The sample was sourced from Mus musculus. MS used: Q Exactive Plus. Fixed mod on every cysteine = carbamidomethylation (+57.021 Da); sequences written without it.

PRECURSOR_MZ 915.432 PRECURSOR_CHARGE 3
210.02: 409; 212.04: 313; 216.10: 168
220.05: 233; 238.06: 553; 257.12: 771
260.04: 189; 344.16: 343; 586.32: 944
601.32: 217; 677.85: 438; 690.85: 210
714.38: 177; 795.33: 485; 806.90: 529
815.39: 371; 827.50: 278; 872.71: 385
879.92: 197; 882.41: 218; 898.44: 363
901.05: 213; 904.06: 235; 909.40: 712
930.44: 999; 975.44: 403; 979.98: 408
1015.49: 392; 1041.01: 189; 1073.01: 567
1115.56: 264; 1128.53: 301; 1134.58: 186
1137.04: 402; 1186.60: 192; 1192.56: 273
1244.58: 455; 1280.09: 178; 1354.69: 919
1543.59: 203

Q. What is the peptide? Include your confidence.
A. NAASQQDAVTEGAM[Oxidation]PAATGKDQPPSTGK [almost certain, 99%]

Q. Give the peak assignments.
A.
930.44 y19^2
586.32 y6
1354.69 y14
257.12 b3
1073.01 y22^2
1244.58 y25^2
677.85 y14^2
979.98 y20^2
1137.04 y23^2
1015.49 y21^2
815.39 y17^2
898.44 y19-CH4SO^2
344.16 b4
1192.56 y24-NH3^2
1115.56 y11
879.92 y18^2
1186.60 y12
1041.01 y22-CH4SO^2
1280.09 y26^2
714.38 y7
216.10 SQ internal

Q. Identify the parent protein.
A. Myb-binding protein 1A (Mybbp1a, Q7TPV4), residues 1195 to 1222.

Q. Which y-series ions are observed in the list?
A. y6, y7, y11, y12, y14, y17, y18, y19, y20, y21, y22, y23, y25 and y26.

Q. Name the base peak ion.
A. What appears at m/z 930.44 is y19^2, namely the last 19 residues (TEGAMPAATGKDQPPSTGK), charge 2+.

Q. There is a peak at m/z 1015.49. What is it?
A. The identity of the m/z 1015.49 peak is y21^2: the last 21 residues (AVTEGAMPAATGKDQPPSTGK), charge 2+.